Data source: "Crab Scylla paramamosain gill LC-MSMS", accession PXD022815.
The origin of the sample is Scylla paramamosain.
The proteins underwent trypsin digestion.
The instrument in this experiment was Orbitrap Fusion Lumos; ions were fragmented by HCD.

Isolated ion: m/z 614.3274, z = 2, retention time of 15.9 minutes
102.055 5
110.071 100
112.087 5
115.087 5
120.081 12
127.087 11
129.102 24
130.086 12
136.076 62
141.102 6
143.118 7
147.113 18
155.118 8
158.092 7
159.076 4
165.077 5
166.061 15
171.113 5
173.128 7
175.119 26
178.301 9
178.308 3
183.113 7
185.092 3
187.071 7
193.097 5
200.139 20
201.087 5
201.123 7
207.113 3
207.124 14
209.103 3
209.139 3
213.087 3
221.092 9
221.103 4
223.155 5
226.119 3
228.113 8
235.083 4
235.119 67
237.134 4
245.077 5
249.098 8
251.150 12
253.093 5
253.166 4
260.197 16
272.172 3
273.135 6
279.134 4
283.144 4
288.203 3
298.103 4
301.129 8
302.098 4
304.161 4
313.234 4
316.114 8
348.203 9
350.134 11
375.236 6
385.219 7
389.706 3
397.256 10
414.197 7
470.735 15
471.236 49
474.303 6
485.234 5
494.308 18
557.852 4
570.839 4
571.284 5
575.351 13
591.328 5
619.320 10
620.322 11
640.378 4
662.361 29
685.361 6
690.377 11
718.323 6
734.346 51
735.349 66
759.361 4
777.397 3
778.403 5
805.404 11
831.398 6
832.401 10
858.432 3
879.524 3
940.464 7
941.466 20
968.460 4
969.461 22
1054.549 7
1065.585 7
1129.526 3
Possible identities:
- YGEIRDPHLK: 99%
Mods: none
Molecular formula: C55H86N16O16
Theoretical neutral mass: 1226.6408 Da
Error: -0.4 ppm
Source protein: Tyrosinase copper-binding domain-containing protein (O3P69_015072, A0AAW0T4A0)
Termini: one end was not made by the enzyme
Fragment ions:
- H immonium, 110.07
- Y immonium, 136.08
- b_6, 734.35
- y_1-H2O, 129.10
- y_4, 494.31
- y_1, 147.11
- y_2, 260.20
- y_1-NH3, 130.09
- b_3, 350.13
- y_3, 397.26
- b_5, 619.32
- int(PHL), 348.20
- b_2, 221.09
- a_8, 940.46
- int(IRD), 385.22
- b_7, 831.40
- E immonium, 102.06
- R-NH3 immonium, 112.09
- a_2, 193.10
- y_5-H2O, 591.33
- b_8, 968.46